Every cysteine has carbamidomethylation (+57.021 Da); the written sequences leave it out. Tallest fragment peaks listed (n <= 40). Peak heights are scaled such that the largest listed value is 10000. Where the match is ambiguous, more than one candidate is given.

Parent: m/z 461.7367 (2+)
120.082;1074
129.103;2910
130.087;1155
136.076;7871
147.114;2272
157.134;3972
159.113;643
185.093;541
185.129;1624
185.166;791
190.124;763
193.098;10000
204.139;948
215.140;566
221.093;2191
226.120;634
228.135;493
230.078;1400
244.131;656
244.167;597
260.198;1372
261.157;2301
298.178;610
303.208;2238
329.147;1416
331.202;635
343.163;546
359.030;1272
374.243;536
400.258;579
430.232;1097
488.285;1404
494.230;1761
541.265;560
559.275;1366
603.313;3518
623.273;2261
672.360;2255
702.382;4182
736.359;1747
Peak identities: y1 +K 147.114; y2 +N 261.157; y3 +L 374.243; y4 +N 488.285; y5 +D 603.313; y6 +V 702.382; b2 +GY 221.093; y1-H2O 129.103; y1-NH3 130.087; y2-NH3 244.131; a2 193.098; int(NL) 228.135; int(DN) 230.078; int(VDN) 329.147; int(DNL) 343.163; imm Y 136.076
Hits: {"GYVDNLNK": "near certain, 99%"}
Chemical formula: C40H63N11O14
Monoisotopic mass: 921.4556 Da
Mass error: +3.5 ppm
Share of listed intensity explained: 59%
Backbone bonds with an ion: 6 of 7
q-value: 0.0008
Order taken from the database: G1-Y2

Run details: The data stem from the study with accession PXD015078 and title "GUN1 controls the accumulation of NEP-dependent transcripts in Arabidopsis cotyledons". Biological source: Arabidopsis thaliana. Proteins were proteolysed with trypsin. Instrument of acquisition: Q Exactive.